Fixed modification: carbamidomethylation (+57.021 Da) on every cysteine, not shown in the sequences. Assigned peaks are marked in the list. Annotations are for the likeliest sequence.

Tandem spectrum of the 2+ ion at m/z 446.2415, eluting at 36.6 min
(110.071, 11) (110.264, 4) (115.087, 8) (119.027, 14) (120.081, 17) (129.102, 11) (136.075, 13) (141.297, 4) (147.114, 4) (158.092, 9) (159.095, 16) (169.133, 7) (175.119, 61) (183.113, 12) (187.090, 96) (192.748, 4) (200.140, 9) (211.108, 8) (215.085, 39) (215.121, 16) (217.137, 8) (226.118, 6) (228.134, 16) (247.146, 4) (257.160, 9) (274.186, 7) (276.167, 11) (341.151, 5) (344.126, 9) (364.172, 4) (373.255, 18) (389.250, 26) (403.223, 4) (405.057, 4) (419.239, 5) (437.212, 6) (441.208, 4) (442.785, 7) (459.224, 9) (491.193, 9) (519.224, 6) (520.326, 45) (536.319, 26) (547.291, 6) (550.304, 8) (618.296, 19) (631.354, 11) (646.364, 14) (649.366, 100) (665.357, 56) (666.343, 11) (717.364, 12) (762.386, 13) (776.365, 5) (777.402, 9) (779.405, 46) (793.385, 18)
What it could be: no reliable match

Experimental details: The sample was obtained from Homo sapiens. The protein sample was treated with trypsin for digestion. Fragmentation by HCD; spectra measured on Q Exactive Plus.